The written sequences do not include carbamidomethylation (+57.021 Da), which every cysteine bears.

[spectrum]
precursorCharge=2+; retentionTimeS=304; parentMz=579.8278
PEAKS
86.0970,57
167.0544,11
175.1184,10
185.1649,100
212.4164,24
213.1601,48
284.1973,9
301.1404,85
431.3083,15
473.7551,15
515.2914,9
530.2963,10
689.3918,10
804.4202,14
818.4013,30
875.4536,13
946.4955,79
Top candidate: VLAADEEKRK (confidence 50%); or VIAADEEKRK (confidence 50%)
Measured neutral mass: 1157.641 Da
Fragment ions (best match):
immonium L/I	86.10
a2	185.16
b2	213.16
b3	284.20
y3	431.31
y8++	473.76
y9++	530.30
y5	689.39
y6	804.42
y7	875.45
y8	946.50

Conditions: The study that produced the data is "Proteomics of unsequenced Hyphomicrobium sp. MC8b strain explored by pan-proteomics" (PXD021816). Organism(s): Hyphomicrobium sp. MC8b. Conditions of this sample: strain: MC8b; material: cells; medium: mineral minimal medium; time: exponential phase; genome: PRJEB40967. Protein digestion was performed with trypsin. The mass spectrometer was Q Exactive HF.